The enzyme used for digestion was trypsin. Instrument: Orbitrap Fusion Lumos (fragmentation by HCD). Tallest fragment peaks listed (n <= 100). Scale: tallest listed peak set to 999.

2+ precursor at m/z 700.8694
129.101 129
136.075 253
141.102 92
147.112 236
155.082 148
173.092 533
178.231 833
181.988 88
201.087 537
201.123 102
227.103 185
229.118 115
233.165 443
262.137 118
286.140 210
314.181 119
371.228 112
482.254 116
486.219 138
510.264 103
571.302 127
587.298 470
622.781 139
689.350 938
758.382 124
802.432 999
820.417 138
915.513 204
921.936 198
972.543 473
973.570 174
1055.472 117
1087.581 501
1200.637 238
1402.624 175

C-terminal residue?
Residue: lysine (K).

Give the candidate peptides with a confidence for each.
1. AELDGLLGDEQLK: 99%

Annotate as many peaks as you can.
y1-H2O 129.101, y1 147.112, a2 173.092, b2 201.087, int. LD-CO 201.123, int. LD 229.118, int. LDG 286.140, y3-NH3 371.228, b5 486.219, y6 689.350, y7 802.432, y8 915.513, y9 972.543, y10 1087.581, y11 1200.637